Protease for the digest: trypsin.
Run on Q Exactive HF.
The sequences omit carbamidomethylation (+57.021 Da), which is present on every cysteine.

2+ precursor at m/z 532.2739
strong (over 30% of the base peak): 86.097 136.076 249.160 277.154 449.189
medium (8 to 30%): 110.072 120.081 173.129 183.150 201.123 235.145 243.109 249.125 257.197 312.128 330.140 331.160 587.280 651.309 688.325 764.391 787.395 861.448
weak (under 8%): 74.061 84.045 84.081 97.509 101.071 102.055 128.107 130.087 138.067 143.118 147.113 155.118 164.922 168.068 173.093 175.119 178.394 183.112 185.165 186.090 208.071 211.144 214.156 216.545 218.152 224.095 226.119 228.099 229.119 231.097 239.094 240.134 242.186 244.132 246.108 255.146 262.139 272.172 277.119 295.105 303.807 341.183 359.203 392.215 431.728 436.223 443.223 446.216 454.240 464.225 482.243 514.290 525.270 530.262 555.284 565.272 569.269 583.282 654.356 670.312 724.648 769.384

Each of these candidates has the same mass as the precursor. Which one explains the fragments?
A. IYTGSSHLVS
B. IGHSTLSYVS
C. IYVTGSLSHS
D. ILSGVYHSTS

Result: C, IYVTGSLSHS.

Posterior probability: 99%
Explained peaks: 243.109 (y2), 330.140 (y3), 443.223 (y4), 530.262 (y5), 587.280 (y6), 688.325 (y7), 787.395 (y8), 277.154 (b2), 312.128 (y3-H2O), 569.269 (y6-H2O), 670.312 (y7-H2O), 769.384 (y8-H2O), 249.160 (a2), 173.129 (internal-VT-CO), 183.112 (internal-VT-H2O), 201.123 (internal-VT), 228.099 (internal-TGS-H2O), 246.108 (internal-TGS), 74.061 (imm(T)), 86.097 (imm(L/I)), 110.072 (imm(H)), 136.076 (imm(Y))